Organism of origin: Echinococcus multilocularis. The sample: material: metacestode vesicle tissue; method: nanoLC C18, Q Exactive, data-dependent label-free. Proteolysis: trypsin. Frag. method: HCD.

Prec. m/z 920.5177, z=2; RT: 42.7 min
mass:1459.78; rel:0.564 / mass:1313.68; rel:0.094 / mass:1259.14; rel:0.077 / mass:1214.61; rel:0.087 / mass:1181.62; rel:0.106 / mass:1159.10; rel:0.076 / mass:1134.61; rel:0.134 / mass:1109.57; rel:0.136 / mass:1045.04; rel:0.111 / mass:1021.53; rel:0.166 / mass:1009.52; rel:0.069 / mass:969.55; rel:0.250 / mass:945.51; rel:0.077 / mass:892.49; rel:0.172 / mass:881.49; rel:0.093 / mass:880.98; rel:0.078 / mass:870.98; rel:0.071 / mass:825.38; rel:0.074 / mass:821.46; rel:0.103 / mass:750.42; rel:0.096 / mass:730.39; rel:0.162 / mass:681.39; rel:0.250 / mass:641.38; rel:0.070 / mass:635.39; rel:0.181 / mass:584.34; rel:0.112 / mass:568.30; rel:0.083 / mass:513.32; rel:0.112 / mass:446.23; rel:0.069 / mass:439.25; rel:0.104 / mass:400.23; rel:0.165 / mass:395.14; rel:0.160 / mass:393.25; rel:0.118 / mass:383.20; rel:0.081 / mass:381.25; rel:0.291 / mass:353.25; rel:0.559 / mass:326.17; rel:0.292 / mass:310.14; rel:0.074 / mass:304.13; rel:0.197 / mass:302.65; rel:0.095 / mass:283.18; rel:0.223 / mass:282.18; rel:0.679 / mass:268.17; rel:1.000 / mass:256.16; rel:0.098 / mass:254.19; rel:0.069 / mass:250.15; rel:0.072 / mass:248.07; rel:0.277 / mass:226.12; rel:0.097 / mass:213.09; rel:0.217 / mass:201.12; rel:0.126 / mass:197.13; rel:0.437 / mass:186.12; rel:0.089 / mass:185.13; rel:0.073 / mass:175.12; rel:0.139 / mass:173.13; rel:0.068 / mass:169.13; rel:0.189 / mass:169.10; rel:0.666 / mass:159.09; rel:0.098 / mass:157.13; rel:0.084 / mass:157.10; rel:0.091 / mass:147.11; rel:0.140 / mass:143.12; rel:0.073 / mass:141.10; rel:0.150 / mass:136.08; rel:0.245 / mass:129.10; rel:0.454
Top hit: VPALPDLLEAADNKFVK (firm, 99%)
PTMs: none
Mass error: +3.6 ppm
Bonds covered: 12 of 16
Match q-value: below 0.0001
Organism: Echinococcus multilocularis
Residues the ladder does not order: P5-L7, N13-K14, F15-V16
Marked peaks: y1 (147.11); y3 (393.25); y5 (635.39); y6 (750.42); y7 (821.46); y8 (892.49); y9 (1021.53); y10 (1134.61); y13 (1459.78); y13(2+) (730.39); y16(2+) (870.98); b2 (197.13); b3 (268.17); b4 (381.25); y1-H2O (129.10); b3-H2O (250.15); a2 (169.13); a4 (353.25); int. PAL (282.18); int. LPD (326.17); int. LPDL (439.25); int. PDLLE (568.30)